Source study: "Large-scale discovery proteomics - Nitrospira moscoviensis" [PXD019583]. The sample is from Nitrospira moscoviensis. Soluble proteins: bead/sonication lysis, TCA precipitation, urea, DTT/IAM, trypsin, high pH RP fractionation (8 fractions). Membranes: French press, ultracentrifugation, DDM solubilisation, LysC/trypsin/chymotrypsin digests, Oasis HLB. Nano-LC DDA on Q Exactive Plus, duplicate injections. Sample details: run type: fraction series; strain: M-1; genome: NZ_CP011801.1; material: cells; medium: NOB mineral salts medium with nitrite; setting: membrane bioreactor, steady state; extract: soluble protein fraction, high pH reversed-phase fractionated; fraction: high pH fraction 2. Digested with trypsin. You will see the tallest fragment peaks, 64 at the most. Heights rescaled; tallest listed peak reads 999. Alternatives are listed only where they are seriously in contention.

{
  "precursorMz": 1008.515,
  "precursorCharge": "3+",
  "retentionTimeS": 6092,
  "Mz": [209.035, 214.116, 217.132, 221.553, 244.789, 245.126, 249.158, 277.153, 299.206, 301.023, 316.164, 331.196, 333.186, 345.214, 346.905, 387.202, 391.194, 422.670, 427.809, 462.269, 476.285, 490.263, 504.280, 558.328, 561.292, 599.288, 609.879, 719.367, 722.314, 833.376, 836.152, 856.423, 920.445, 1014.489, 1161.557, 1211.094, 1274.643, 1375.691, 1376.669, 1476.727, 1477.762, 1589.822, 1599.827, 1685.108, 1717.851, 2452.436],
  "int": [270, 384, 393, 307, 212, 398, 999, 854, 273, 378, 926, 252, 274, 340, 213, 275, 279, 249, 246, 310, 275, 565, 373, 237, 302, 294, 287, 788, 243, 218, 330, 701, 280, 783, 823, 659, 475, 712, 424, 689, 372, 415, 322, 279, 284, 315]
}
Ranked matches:
#1 LYVGGLPFAATESQLTTLFSAHGTVESAR	highly likely, 90%
Calculated mass: 3022.5400 Da
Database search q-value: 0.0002
Protein: Putative RNA-binding protein RbpA (rbpA, A0A0K2G8D2)
Position in protein: 5-33
Stretches of unproven order: L1-Y2, V3-G5, P7-Q14, S20-A21, G23-T24, V25-E26, S27-R29
Peak labels:
VGG internal 214.116
PF-CO internal 217.132
PF internal 245.126
a2 249.158
b2 277.153
PFA internal 316.164
y3 333.186
PFAA internal 387.202
FAAT internal 391.194
a5 462.269
b5 490.263
y5 561.292
y7 719.367
y8 856.423
y10 1014.489
y11 1161.557
y23²⁺ 1211.094
y12 1274.643
y13 1375.691
y14 1476.727
y15 1589.822